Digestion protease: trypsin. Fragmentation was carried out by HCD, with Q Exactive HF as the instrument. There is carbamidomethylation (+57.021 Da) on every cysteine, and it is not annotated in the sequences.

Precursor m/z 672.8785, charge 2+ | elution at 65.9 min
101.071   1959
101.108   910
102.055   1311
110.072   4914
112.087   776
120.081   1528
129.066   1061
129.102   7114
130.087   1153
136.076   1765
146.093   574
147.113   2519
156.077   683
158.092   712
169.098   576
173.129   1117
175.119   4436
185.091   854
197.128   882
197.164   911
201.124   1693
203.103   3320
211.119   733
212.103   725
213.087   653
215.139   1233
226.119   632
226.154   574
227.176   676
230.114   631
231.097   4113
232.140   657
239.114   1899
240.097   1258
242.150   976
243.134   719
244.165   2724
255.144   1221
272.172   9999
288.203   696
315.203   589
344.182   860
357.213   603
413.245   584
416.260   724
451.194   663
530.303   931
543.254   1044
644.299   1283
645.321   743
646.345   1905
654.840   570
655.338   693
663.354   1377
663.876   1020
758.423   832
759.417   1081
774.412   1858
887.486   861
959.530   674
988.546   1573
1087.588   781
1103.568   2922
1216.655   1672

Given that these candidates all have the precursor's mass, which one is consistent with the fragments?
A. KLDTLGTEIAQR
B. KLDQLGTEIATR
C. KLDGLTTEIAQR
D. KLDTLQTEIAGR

KLDTLQTEIAGR, labeled D. Matched b and y ions stand at 7 for A, 5 for B, 5 for C and 10 for D.

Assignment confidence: almost certain, 99%
Matched peaks:
ion	m/z
immonium Q	101.071
a(1)	101.108
immonium E	102.055
immonium R-NH3	112.087
y(1)-NH3	158.092
y(1)	175.119
y(2)	232.140
int(IAG)	242.150
int(TEI)	344.182
b(3)	357.213
y(4)	416.260
y(6)	646.345
parent-H2O^2	663.876
y(7)	774.412
y(8)	887.486
y(9)	988.546
y(10)	1103.568
y(11)	1216.655